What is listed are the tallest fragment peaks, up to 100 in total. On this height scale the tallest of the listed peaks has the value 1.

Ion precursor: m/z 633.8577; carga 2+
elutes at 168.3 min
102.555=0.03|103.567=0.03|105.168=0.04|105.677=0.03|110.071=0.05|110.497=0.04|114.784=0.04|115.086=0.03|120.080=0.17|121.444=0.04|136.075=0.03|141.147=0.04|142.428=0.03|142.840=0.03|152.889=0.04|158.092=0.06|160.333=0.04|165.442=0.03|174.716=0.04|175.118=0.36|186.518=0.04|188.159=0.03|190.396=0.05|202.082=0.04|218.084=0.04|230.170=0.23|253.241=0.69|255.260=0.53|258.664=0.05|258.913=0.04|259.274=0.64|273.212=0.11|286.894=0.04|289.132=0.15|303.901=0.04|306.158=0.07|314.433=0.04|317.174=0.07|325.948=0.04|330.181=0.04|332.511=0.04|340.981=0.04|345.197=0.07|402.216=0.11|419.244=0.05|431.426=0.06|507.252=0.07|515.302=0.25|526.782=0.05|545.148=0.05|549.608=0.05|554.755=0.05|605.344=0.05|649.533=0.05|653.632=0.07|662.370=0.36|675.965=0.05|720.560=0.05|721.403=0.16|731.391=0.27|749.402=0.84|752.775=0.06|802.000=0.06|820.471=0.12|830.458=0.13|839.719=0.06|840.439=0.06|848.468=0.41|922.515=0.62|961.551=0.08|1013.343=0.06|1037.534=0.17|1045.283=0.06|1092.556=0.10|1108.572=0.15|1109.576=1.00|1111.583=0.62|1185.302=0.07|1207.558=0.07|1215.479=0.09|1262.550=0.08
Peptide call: (tmt)-DGLFSVIMR
Chance of being right: 0.50
Also possible: (tmt)-DGLFSVLMR (0.50)
These differ only by I and L, which have the same mass.
Measured neutral mass: 1265.701 Da
Annotated peaks for the first candidate:
- 175.12: y1
- 306.16: y2
- 419.24: y3
- 605.34: y5
- 922.52: y8
- 345.20: b1
- 402.22: b2
- 515.30: b3
- 662.37: b4
- 749.40: b5
- 848.47: b6
- 961.55: b7
- 158.09: y1-NH3
- 289.13: y2-NH3
- 731.39: b5-H2O
- 830.46: b6-H2O
- 721.40: a5
- 820.47: a6
- 120.08: immonium F
- 230.17: tag ion

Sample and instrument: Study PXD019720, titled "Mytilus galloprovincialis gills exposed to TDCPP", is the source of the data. The sample originates from Mytilus galloprovincialis. Experimental condition: run type: fraction series; material: gills; mixed conditions: control, solvent control (acetone) and TDCPP 10 µg/L at 7 and 28 days; extract: high pH reversed-phase peptide fraction; fraction: fraction 7. Digested with trypsin. The measurements were made on LTQ Orbitrap Elite.